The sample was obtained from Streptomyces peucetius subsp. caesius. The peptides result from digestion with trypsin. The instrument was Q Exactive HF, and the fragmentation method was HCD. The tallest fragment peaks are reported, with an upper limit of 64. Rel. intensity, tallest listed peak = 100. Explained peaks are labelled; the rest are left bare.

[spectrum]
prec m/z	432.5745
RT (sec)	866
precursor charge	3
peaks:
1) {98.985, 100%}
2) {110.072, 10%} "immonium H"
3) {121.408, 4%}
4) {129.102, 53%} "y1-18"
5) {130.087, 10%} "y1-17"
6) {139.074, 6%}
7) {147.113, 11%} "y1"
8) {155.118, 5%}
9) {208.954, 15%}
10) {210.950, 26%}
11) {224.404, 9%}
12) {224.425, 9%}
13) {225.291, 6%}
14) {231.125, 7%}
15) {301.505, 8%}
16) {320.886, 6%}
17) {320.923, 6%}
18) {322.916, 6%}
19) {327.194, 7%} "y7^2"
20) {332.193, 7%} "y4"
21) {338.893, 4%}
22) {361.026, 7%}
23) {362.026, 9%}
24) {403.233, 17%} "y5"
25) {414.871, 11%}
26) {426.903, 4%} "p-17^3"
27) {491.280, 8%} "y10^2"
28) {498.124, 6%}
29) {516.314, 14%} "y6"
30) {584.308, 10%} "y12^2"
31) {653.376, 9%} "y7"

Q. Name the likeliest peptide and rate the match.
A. {"KADAEKHIAGGAK": 0.99}

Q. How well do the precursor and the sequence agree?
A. From the calculated m/z, 432.5737, an error of +1.8 ppm follows.